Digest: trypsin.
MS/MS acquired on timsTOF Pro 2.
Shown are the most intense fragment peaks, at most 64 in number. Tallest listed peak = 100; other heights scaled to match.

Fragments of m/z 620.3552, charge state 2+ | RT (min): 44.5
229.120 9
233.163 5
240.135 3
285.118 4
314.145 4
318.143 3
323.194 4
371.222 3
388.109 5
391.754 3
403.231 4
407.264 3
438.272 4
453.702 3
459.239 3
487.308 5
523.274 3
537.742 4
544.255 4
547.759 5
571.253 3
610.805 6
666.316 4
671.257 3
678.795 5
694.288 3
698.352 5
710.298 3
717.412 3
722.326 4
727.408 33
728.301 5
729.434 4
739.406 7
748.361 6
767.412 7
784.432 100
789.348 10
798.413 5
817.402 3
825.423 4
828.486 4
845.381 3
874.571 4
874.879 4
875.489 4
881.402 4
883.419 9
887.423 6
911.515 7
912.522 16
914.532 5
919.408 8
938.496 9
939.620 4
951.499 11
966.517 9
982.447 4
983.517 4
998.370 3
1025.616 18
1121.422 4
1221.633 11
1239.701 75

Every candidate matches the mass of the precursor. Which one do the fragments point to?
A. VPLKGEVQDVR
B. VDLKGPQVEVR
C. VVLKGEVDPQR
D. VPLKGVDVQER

Best fit: B
Count of matched b and y ions: 1 for A, 6 for B, 0 for C and 0 for D.

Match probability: 99%
Fragment ions: 784.432 y(7) | 1239.701 precursor | 727.408 y(6) | 1025.616 y(9) | 912.522 y(8) | 966.517 b(9) | 767.412 y(7)-17 | 438.272 b(4)-18 | 403.231 y(3)